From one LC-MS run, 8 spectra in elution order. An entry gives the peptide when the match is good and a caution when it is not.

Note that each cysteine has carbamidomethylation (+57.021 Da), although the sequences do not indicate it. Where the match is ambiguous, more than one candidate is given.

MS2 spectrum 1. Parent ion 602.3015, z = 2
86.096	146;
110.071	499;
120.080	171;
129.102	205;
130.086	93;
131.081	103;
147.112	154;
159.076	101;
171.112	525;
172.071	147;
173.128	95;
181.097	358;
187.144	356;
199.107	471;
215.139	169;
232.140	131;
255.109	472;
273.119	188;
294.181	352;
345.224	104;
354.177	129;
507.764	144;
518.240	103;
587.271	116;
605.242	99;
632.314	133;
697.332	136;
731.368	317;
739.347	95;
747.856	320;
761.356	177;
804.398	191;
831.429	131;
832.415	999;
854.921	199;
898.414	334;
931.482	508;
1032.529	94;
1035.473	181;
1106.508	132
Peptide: NGTVTQEQ(deam)LGR (50%); or NGTVTQ(deam)EQLGR (45%)
Positional isomers that this scan does not fully resolve.
Organism: Prevotella intermedia
Marked peaks, assuming the first: 86.10 is immonium L/I, 172.07 is b2+, 232.14 is y2+, 255.11 is b3-H2O+, 273.12 is b3+, 345.22 is y3+, 354.18 is b4-H2O+, 507.76 is y9-H2O++, 731.37 is y6+, 832.42 is y7+, 931.48 is y8+, 1032.53 is y9+

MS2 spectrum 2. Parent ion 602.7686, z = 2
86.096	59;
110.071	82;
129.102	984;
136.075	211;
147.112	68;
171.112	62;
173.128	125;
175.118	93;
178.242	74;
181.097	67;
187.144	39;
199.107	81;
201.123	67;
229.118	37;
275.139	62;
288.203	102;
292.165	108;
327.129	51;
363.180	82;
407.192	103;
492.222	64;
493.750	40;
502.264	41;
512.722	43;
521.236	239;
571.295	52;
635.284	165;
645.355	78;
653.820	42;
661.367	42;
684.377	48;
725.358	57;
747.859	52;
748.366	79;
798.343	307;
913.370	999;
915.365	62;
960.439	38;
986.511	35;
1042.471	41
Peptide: YKDYE(me)EGMR (85%)
Modified residues: methylation on E5
Bonds covered: 7 of 8
Residues the ladder does not order: G7-M8
Marked peaks: 136.08 is immonium Y, 175.12 is y1+, 275.14 is b2-NH3+, 292.17 is b2+, 363.18 is y3+, 407.19 is b3+, 492.22 is y4+, 512.72 is y8-NH3++, 521.24 is y8++, 635.28 is y5+, 798.34 is y6+, 913.37 is y7+

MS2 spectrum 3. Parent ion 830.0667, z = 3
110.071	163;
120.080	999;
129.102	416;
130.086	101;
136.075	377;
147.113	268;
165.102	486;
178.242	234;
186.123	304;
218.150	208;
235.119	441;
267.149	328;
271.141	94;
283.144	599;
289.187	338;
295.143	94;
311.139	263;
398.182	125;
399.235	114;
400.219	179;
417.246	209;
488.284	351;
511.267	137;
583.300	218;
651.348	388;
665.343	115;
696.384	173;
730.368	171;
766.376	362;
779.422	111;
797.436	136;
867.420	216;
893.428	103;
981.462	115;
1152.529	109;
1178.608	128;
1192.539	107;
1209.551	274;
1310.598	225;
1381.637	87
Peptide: FFGKPH(ox)YLTATGGNNTDYAQAAK (40%); or FFGKP(ox)HYLTATGGNNTDYAQAAK (30%)
Positional isomers that this scan does not fully resolve.
Marked peaks, assuming the first: 110.07 is immonium H, 120.08 is immonium F, 129.10 is y1-H2O+, 130.09 is y1-NH3+, 136.08 is immonium Y, 147.11 is y1+, 186.12 is internal GK, 218.15 is y2+, 267.15 is a2+, 271.14 is internal AQA, 289.19 is y3+, 295.14 is b2+, 399.24 is y4-H2O+, 400.22 is y4-NH3+, 417.25 is y4+, 488.28 is y5+, 651.35 is y6+, 730.37 is b6+, 766.38 is y7+, 867.42 is y8+, 893.43 is b7+, 981.46 is y9+, 1152.53 is y11+, 1178.61 is b10+, 1209.55 is y12+, 1310.60 is y13+, 1381.64 is y14+

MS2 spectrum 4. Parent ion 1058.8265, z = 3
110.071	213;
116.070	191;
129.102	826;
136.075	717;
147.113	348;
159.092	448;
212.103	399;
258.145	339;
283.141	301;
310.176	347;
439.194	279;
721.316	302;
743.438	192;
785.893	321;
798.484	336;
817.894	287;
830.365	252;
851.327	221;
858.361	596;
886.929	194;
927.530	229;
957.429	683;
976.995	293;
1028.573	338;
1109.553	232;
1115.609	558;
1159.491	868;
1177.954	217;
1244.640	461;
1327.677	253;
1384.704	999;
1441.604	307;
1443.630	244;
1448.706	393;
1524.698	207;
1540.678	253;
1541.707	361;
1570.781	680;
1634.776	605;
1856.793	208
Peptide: GVE(me)EEYHVSDPNAVWGM(ox)ESTEARPVVEK (10%); or GVEE(me)EYHVSDPNAVWGM(ox)ESTEARPVVEK (10%); or GVEEE(me)YHVSDPNAVWGM(ox)ESTEARPVVEK (10%)
Positional isomers that this scan does not fully resolve.
Marked peaks, assuming the first: 110.07 is immonium H, 129.10 is a2+, 136.08 is immonium Y, 147.11 is y1+, 159.09 is immonium W, 212.10 is internal PN, 258.15 is y2-H2O+, 283.14 is internal PNA, 439.19 is internal HVSD, 785.89 is y14-CH4SO++, 798.48 is y7+, 817.89 is y14++, 830.37 is a7+, 858.36 is b7+, 927.53 is y8+, 957.43 is b8+, 1028.57 is y9+, 1115.61 is y10+, 1159.49 is b10+, 1244.64 is y11+, 1327.68 is y12-CH4SO+, 1384.70 is y13-CH4SO+, 1441.60 is b13+, 1448.71 is y13+, 1540.68 is b14+, 1570.78 is y14-CH4SO+, 1634.78 is y14+

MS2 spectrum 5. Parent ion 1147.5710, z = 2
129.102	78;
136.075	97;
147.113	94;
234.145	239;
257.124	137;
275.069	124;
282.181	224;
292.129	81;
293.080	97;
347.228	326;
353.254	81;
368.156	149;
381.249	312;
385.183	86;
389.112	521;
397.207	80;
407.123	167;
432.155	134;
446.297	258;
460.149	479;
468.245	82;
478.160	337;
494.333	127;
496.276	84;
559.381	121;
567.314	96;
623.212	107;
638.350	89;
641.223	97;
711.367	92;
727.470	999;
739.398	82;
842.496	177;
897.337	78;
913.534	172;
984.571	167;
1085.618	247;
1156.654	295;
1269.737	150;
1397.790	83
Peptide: EM(diox)NAYQQQLATAADPALVISK (90%)
Modified residues: dioxidation on M2
Bonds covered: 17 of 20
Residues the ladder does not order: E1-M2, P15-A16
Marked peaks: 129.10 is y1-H2O+, 136.08 is immonium Y, 147.11 is y1+, 234.15 is y2+, 257.12 is internal QQ, 275.07 is b2-H2O+, 282.18 is internal PAL, 292.13 is internal YQ, 293.08 is b2+, 347.23 is y3+, 381.25 is internal PALV, 385.18 is internal QQQ, 389.11 is b3-H2O+, 397.21 is internal DPAL, 407.12 is b3+, 446.30 is y4+, 460.15 is b4-H2O+, 478.16 is b4+, 494.33 is internal PALVI, 559.38 is y5+, 623.21 is b5-H2O+, 641.22 is b5+, 727.47 is y7+, 842.50 is y8+, 897.34 is b7+, 913.53 is y9+, 984.57 is y10+, 1085.62 is y11+, 1156.65 is y12+, 1269.74 is y13+, 1397.79 is y14+

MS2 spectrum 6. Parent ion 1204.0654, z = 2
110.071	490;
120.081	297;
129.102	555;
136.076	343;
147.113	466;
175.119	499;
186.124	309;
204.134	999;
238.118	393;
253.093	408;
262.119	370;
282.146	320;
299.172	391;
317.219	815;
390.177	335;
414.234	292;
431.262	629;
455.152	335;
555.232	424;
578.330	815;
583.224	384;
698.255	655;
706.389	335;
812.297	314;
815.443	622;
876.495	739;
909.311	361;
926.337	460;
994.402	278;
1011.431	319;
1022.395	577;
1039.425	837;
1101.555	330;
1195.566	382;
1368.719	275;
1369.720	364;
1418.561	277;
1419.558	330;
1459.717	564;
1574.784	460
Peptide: no confident match

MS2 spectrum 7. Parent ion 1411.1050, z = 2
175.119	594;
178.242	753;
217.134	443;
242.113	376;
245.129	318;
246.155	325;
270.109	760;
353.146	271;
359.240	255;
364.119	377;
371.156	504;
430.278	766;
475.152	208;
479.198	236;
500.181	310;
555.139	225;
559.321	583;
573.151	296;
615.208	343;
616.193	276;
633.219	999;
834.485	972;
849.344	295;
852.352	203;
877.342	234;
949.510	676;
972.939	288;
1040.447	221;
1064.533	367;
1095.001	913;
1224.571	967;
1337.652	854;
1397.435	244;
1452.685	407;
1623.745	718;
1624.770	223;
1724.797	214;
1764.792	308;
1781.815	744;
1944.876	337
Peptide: (+26)-NETM(ox)DPFYGTGNDICDDFKEALAR (90%)
Modified residues: an acetaldehyde adduct on the N-terminus and oxidation on M4
Bonds covered: 18 of 23
Residues the ladder does not order: N1-E2, M4-D5, P6-F7, G11-N12, F18-K19
Marked peaks: 175.12 is y1+, 217.13 is internal PF-CO, 242.11 is a2+, 245.13 is internal PF, 246.16 is y2+, 270.11 is b2+, 353.15 is b3-H2O+, 359.24 is y3+, 364.12 is internal TM(ox)D, 371.16 is b3+, 430.28 is y4+, 500.18 is b4-H2O+, 559.32 is y5+, 615.21 is b5-H2O+, 616.19 is b5-NH3+, 633.22 is b5+, 834.49 is y7+, 849.34 is a7+, 877.34 is b7+, 949.51 is y8+, 972.94 is y17++, 1064.53 is y9+, 1095.00 is y19++, 1224.57 is y10+, 1337.65 is y11+, 1452.69 is y12+, 1623.75 is y14+, 1724.80 is y15+, 1764.79 is y16-NH3+, 1781.82 is y16+, 1944.88 is y17+

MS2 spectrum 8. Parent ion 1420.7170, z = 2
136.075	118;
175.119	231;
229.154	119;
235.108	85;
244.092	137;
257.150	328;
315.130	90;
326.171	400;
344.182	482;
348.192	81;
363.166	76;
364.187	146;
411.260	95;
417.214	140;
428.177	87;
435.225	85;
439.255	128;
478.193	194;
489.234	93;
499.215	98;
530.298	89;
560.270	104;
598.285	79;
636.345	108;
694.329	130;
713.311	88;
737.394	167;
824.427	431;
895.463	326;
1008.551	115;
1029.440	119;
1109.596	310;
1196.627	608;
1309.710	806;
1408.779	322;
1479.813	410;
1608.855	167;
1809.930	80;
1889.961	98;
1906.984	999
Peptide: LE(me)SIYAQDPSNEAVLSTLASTYNALR (90%)
Modified residues: methylation on E2
Bonds covered: 16 of 25
Residues the ladder does not order: L1-E2, I4-D8, S10-N11, Y22-L25
Marked peaks: 136.08 is immonium Y, 175.12 is y1+, 229.15 is a2+, 235.11 is internal YA, 244.09 is internal QD, 257.15 is b2+, 315.13 is internal AQD, 326.17 is b3-H2O+, 344.18 is b3+, 348.19 is internal IYA, 363.17 is internal YAQ, 364.19 is internal SIY, 428.18 is internal QDPS, 435.23 is internal SIYA, 439.26 is b4-H2O+, 478.19 is internal YAQD, 499.22 is internal PSNEA, 598.29 is internal PSNEAV, 636.35 is y5+, 737.39 is y6+, 824.43 is y7+, 895.46 is y8+, 1008.55 is y9+, 1109.60 is y10+, 1196.63 is y11+, 1309.71 is y12+, 1408.78 is y13+, 1479.81 is y14+, 1608.86 is y15+, 1809.93 is y17+, 1889.96 is y18-NH3+, 1906.98 is y18+

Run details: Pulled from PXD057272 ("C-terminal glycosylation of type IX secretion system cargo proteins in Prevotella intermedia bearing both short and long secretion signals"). The specimen is from Prevotella intermedia ATCC 25611 = DSM 20706. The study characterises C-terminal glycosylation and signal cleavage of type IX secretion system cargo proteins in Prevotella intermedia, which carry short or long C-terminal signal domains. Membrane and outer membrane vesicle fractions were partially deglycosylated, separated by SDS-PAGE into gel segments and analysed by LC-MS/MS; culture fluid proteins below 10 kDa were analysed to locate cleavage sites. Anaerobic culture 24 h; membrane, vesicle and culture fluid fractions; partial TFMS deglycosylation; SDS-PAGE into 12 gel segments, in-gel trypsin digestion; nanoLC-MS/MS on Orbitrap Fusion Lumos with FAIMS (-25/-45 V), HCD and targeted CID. Sample details: strain: ATCC 25611; medium: brain-heart infusion and tryptic soy broth with hemin, vitamin K and cysteine; time: 24 h growth. The peptides come from proteins digested with trypsin. The spectra were recorded on Orbitrap Fusion Lumos.